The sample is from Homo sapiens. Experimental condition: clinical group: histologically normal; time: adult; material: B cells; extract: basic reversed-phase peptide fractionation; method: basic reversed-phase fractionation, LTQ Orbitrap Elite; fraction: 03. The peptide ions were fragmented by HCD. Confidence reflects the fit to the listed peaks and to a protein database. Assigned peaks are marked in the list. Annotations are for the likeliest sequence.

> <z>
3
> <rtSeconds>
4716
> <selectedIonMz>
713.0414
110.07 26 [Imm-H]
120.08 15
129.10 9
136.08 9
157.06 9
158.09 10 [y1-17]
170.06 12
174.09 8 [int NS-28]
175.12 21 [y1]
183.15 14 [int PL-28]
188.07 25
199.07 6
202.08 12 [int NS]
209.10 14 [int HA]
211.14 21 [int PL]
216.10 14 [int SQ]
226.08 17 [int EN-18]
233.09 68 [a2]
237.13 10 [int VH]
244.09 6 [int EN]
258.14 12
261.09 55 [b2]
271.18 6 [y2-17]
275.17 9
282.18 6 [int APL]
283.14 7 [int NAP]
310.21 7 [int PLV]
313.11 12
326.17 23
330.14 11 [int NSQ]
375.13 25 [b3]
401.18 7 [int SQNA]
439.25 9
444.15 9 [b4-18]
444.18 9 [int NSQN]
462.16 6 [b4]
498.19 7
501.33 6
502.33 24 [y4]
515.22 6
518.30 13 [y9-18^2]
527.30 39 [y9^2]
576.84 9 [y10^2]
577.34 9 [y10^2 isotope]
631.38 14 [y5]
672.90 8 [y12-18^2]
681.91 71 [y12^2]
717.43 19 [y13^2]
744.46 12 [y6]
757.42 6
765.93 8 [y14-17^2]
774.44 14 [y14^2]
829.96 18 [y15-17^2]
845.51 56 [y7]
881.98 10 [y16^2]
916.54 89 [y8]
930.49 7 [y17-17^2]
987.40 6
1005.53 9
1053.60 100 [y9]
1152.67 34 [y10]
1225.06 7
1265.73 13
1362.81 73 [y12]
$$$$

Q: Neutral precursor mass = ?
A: The calculation (m/z − 1.00728) × 3 returns 2136.102 Da.

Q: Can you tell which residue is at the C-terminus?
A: Arginine, symbol R.

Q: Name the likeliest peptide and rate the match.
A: MENSQNAPLVHATLETLLR
Match confidence: 99%

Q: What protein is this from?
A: Exportin-1 (XPO1, O14980), residues 213 to 231.

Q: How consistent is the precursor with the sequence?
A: From the calculated m/z, 713.0405, an error of +1.2 ppm follows.

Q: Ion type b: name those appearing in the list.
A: b2, b3 and b4.